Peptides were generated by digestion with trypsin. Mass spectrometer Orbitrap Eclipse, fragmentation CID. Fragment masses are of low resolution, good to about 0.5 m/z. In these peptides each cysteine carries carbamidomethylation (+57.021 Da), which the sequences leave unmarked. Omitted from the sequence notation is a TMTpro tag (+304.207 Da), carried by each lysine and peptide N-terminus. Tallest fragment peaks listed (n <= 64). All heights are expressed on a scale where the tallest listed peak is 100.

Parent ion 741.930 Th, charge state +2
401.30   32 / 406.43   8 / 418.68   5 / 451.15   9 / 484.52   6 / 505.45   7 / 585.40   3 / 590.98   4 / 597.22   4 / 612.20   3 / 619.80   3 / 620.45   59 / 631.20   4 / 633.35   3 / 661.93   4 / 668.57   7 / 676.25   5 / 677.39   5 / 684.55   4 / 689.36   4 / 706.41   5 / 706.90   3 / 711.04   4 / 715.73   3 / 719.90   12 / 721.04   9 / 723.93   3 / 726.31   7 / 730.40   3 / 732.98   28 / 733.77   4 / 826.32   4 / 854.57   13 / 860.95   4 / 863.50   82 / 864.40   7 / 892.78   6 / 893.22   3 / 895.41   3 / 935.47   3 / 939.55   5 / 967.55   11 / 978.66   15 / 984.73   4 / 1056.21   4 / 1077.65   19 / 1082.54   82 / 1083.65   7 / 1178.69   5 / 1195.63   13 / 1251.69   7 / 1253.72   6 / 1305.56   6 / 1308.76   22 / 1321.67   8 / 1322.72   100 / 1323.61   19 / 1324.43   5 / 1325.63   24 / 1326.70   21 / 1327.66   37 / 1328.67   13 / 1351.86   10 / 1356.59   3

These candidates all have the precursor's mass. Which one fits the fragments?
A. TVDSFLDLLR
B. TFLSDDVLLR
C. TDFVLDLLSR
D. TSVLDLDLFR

Final answer: A, TVDSFLDLLR. Match counts for b and y ions: 13 for A, 7 for B, 4 for C and 3 for D.

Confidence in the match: secure
Fragment annotation:
- y3, 401.30
- b1, 406.43
- b2, 505.45
- b3, 620.45
- b4-H2O, 689.36
- p-H2O++, 732.98
- b5, 854.57
- y7, 863.50
- y7 13C, 864.40
- a6, 939.55
- b6, 967.55
- y8, 978.66
- y9, 1077.65
- b7, 1082.54
- b7 13C, 1083.65
- b8, 1195.63
- b9, 1308.76